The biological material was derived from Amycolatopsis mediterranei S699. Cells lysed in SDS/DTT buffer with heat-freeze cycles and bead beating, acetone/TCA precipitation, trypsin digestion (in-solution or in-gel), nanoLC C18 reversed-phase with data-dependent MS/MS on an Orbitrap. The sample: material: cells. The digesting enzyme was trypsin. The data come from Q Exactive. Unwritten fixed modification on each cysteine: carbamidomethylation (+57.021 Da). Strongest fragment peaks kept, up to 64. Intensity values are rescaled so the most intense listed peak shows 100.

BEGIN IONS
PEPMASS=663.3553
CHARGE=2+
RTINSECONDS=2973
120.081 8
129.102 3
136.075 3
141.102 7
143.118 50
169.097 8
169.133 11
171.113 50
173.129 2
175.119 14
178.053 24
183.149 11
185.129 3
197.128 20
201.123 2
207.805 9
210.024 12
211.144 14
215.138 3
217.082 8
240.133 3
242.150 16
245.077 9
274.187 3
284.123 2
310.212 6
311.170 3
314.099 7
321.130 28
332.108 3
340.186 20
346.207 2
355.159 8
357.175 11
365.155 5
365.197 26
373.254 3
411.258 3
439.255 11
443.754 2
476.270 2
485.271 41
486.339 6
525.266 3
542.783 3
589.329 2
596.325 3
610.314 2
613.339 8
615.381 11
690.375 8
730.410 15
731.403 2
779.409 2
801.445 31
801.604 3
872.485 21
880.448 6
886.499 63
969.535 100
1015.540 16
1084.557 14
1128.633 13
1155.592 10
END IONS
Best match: GLADPAADELVVR
Assignment confidence: 99%
Competing matches: -
Monoisotopic mass: 1324.6987 Da | Precursor error: -2.0 ppm | Backbone bonds with an ion: 11 of 12 | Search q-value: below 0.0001 | Protein's organism: Amycolatopsis mediterranei | Precursor neutral mass: 1324.696 Da
Peak assignments: 175.119: y1 | 274.187: y2 | 373.254: y3 | 486.339: y4 | 615.381: y5 | 730.410: y6 | 801.445: y7 | 872.485: y8 | 969.535: y9 | 485.271: y9^2 | 1084.557: y10 | 542.783: y10^2 | 1155.592: y11 | 171.113: b2 | 242.150: b3 | 357.175: b4 | 525.266: b6 | 476.270: y9-H2O^2 | 143.118: a2 | 141.102: PA-CO internal | 169.097: PA internal | 185.129: LA internal | 217.082: DE-CO internal | 240.133: PAA internal | 245.077: DE internal | 284.123: ADP internal | 355.159: ADPA internal